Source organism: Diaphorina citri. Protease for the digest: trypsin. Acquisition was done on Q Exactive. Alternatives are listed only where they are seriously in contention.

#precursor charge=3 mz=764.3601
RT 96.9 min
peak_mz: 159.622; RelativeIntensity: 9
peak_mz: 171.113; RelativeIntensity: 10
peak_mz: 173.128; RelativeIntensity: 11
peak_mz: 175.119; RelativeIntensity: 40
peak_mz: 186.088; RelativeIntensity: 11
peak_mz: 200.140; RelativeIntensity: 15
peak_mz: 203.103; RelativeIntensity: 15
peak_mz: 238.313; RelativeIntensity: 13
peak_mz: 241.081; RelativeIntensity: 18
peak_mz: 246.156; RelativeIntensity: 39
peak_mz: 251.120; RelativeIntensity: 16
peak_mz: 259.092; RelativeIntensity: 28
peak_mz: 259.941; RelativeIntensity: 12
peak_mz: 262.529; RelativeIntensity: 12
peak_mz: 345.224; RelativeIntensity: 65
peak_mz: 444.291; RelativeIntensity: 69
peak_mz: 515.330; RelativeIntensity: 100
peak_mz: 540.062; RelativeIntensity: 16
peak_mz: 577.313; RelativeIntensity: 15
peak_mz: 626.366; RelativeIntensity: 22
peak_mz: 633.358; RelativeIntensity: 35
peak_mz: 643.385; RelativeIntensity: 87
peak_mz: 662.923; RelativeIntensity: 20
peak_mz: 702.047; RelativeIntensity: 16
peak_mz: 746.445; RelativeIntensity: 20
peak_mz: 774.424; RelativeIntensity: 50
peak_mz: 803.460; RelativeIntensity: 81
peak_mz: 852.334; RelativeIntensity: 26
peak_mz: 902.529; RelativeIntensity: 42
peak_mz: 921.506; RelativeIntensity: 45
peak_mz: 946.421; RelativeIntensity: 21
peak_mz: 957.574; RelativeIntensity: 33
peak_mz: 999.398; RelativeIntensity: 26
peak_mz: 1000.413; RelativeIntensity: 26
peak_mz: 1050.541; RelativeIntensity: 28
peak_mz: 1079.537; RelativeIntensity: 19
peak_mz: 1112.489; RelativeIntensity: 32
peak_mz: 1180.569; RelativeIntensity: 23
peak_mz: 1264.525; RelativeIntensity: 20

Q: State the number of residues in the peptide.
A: Its length is 20 residues.

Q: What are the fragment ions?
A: 515.330 (y5); 643.385 (y6); 444.291 (y4); 345.224 (y3); 774.424 (y7); 921.506 (y8); 175.119 (y1); 246.156 (y2); 1112.489 (b10); 259.092 (int. EE); 1050.541 (y9); 852.334 (b8); 999.398 (b9); 626.366 (y6-NH3); 241.081 (int. EE-H2O); 203.103 (b2); 186.088 (int. GQ); 171.113 (int. AV)

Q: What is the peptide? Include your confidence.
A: TTGQAYDDFIEEFMQAVVAR (99%)

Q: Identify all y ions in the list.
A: y1, y2, y3, y4, y5, y6, y7, y8 and y9.

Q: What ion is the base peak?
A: That peak, m/z 515.330, is y5: the last 5 residues (AVVAR), charge 1+.

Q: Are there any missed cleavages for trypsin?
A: No site was missed.